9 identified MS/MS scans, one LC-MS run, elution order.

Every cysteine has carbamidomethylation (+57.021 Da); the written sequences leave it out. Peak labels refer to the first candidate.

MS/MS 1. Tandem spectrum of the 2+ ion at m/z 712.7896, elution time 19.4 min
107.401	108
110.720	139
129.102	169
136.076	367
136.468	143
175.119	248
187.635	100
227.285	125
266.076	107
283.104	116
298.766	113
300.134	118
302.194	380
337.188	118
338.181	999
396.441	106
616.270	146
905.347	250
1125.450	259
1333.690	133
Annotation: 136.08 is Imm-Y | 175.12 is y1+ | 283.10 is b3-NH3+ | 300.13 is b3+ | 338.18 is y2+ | 616.27 is y4+ | 905.35 is y7+ | 1125.45 is y9+
Peptide candidates:
1) NGQGYSSDYDYR (0.90)
Theoretical neutral mass: 1423.5640 Da; Bond coverage: 5 of 11; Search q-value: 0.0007; Species: Phaeodactylum tricornutum; Precursor neutral mass: 1423.565 Da

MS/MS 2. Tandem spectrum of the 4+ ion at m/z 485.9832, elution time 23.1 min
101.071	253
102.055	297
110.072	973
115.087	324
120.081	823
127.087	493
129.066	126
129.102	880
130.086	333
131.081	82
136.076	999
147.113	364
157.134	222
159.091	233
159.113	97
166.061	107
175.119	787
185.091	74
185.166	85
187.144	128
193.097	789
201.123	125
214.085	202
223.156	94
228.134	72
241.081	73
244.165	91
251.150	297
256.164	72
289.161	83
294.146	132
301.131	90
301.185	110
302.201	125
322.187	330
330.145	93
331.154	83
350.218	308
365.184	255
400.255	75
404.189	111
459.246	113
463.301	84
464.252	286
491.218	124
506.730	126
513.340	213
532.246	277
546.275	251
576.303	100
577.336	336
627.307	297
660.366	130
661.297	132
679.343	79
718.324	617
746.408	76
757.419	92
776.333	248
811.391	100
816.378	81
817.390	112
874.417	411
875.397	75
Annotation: 101.07 is Imm-Q | 102.06 is Imm-E | 110.07 is Imm-H | 120.08 is Imm-F | 175.12 is y1+ | 185.17 is a2+ | 322.19 is y2+ | 331.15 is y5++ | 350.22 is b3+ | 459.25 is y3+ | 463.30 is b4+ | 546.28 is y4+ | 661.30 is y5+ | 776.33 is y6+ | 875.40 is b15-NH3++
Peptide candidates:
1) VIHLTQEQESDDSHFR (0.99)
Theoretical neutral mass: 1939.9024 Da; Bond coverage: 8 of 15; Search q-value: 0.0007; Species: Phaeodactylum tricornutum; Precursor neutral mass: 1939.904 Da

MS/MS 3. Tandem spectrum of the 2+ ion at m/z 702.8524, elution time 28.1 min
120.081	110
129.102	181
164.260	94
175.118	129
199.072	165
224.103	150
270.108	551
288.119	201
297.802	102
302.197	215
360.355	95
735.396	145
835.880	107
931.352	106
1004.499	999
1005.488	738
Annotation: 175.12 is y1+ | 199.07 is b2-H2O+ | 270.11 is b3-H2O+ | 288.12 is b3+ | 735.40 is y7+ | 1004.50 is y10+
Peptide candidates:
1) ESAIPGDSVTSVSR (0.90)
Theoretical neutral mass: 1403.6892 Da; Bond coverage: 4 of 13; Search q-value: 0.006; Species: Phaeodactylum tricornutum; Precursor neutral mass: 1403.690 Da

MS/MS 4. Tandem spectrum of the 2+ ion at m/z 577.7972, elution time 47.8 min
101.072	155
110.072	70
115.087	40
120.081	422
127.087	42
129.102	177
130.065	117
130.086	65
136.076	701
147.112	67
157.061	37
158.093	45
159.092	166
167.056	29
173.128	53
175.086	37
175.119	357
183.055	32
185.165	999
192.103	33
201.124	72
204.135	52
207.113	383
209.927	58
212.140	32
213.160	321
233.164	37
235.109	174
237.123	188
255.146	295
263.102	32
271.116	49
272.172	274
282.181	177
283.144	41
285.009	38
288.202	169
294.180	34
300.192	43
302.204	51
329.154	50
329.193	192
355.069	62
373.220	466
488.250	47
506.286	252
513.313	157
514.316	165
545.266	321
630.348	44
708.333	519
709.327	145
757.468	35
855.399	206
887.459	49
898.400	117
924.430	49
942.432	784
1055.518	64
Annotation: 120.08 is Imm-F | 136.08 is Imm-Y | 158.09 is y1-NH3+ | 173.13 is int. LS-CO | 175.12 is y1+ | 185.17 is a2+ | 201.12 is int. LS | 207.11 is int. SF-CO | 213.16 is b2+ | 235.11 is int. SF | 255.15 is y2-NH3+ | 272.17 is y2+ | 282.18 is b3-H2O+ | 300.19 is b3+ | 373.22 is y3+ | 488.25 is y4+ | 545.27 is y5+ | 708.33 is y6+ | 855.40 is y7+ | 924.43 is y8-H2O+ | 942.43 is y8+ | 1055.52 is y9+
Peptide candidates:
1) VLSFYGDTPR (0.99)
Theoretical neutral mass: 1153.5768 Da; Bond coverage: 9 of 9; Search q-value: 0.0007; Precursor neutral mass: 1153.580 Da

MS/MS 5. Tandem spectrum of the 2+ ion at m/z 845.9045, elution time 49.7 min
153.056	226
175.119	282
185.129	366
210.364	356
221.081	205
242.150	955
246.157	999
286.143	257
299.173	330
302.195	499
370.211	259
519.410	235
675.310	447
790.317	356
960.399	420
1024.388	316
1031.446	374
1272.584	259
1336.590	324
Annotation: 175.12 is y1+ | 185.13 is b2+ | 242.15 is b3+ | 246.16 is y2+ | 299.17 is int. AGLG | 675.31 is y7+ | 790.32 is y8+ | 960.40 is y10-CH4SO+ | 1024.39 is y10+ | 1031.45 is y11-CH4SO+ | 1272.58 is y14-CH4SO+ | 1336.59 is y14+
Peptide candidates:
1) IAGLGALASM(+15.99)DGEGADAR (0.90)
Theoretical neutral mass: 1689.7992 Da; Bond coverage: 8 of 17; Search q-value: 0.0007; Species: Phaeodactylum tricornutum; Precursor neutral mass: 1689.794 Da

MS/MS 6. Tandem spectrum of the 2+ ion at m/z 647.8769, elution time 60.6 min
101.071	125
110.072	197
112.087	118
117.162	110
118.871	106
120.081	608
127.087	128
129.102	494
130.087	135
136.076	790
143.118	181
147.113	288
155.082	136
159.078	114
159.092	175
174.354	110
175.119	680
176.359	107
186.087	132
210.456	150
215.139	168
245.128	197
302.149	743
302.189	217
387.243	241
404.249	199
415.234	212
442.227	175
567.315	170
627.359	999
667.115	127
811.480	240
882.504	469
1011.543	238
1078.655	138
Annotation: 101.07 is Imm-Q | 112.09 is Imm-R-NH3 | 143.12 is a2+ | 175.12 is y1+ | 627.36 is y5+ | 811.48 is y7+
Peptide candidates:
1) LGIEAAIPQVQR (0.90)
Theoretical neutral mass: 1293.7405 Da; Bond coverage: 3 of 11; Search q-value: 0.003; Species: Phaeodactylum tricornutum; Precursor neutral mass: 1293.739 Da

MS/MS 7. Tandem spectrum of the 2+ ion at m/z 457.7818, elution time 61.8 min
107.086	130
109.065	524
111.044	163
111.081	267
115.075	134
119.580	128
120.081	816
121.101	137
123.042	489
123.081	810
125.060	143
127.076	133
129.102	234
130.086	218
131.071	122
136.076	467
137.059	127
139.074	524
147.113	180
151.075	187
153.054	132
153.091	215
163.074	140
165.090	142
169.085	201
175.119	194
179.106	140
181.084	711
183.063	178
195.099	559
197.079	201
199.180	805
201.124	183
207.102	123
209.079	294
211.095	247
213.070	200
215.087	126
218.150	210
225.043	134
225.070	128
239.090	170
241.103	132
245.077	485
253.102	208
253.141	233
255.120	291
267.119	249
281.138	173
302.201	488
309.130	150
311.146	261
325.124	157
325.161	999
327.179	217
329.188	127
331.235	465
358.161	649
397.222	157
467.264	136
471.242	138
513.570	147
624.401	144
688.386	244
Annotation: 129.10 is y1-H2O+ | 130.09 is y1-NH3+ | 147.11 is y1+ | 199.18 is a2+ | 201.12 is y2-NH3+ | 218.15 is y2+ | 331.24 is y3+ | 471.24 is b4+ | 688.39 is y6+
Peptide candidates:
1) LLDELLAK (0.90)
Theoretical neutral mass: 913.5484 Da; Bond coverage: 5 of 7; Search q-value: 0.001; Species: Phaeodactylum tricornutum; Precursor neutral mass: 913.549 Da

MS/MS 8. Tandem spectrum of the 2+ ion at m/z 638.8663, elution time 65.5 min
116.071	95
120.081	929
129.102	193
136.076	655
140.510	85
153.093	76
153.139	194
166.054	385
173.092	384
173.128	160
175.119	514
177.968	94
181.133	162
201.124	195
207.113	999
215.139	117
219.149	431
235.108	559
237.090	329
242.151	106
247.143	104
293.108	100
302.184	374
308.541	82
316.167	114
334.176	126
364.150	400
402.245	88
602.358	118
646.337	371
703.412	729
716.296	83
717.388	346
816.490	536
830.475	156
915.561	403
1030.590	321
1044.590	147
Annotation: 120.08 is Imm-F | 175.12 is y1+ | 219.15 is a2+ | 247.14 is b2+ | 316.17 is b3-H2O+ | 334.18 is b3+ | 717.39 is y7+ | 830.48 is y8+ | 1030.59 is y10+
Peptide candidates:
1) FVSLIASSPSIR (0.90)
Theoretical neutral mass: 1275.7187 Da; Bond coverage: 5 of 11; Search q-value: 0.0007; Species: Phaeodactylum tricornutum; Precursor neutral mass: 1275.718 Da
Probable second peptide in the scan: AYEVLTSIVQR (2+, m/z 639.85): 235.11 is b2+ | 364.15 is b3+ | 402.25 is y3+ | 602.36 is y5+ | 703.41 is y6+ | 816.49 is y7+ | 915.56 is y8+

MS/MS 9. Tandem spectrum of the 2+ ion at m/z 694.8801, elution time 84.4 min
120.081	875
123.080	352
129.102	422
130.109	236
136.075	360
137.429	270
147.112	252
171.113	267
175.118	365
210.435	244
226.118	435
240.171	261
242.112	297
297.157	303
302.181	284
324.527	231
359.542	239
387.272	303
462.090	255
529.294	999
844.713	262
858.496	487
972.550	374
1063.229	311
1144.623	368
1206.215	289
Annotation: 120.08 is Imm-F | 175.12 is y1+ | 387.27 is y3+ | 858.50 is y8+ | 972.55 is y9+ | 1144.62 is y11+
Peptide candidates:
1) FPTANSVVADIVR (0.90)
Theoretical neutral mass: 1387.7460 Da; Bond coverage: 5 of 12; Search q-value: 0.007; Species: Phaeodactylum tricornutum; Precursor neutral mass: 1387.746 Da

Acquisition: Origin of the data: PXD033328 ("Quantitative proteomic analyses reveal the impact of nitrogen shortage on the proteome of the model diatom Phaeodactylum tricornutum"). Organism: Phaeodactylum tricornutum. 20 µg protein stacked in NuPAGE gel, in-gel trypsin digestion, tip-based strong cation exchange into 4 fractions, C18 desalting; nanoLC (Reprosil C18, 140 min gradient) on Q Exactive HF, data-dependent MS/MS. Recorded for this sample: strain: Pt1 CCMP2561; material: cells; time: 7 days. Digestion enzyme: trypsin. Acquisition details: instrument Q Exactive HF, fragmentation HCD.